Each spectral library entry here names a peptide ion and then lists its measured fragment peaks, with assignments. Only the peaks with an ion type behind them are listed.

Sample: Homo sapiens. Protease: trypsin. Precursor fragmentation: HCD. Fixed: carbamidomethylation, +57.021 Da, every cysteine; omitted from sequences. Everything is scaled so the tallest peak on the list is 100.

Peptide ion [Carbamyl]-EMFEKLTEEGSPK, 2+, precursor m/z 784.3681
120.081: 54% <immonium F>
129.103: 100% <y1-H2O>
130.086: 11% <y1-NH3>
145.060: 5% <a1>
147.113: 21% <y1>
173.056: 69% <b1>
226.155: 20% <y2-H2O>
244.165: 74% <y2>
304.096: 51% <b2>
370.209: 6% <y4-H2O>
388.218: 5% <y4>
408.158: 12% <internal MFE>
494.768: 5% <y9++>
517.266: 18% <y5>
646.300: 5% <y6>
698.342: 6% <y12++>
729.349: 12% <y7-H2O>
747.351: 34% <y7>
842.431: 5% <y8-H2O>
860.434: 25% <y8>
988.534: 21% <y9>
1117.571: 18% <y10>
1264.642: 6% <y11>
Assignment confidence: 99%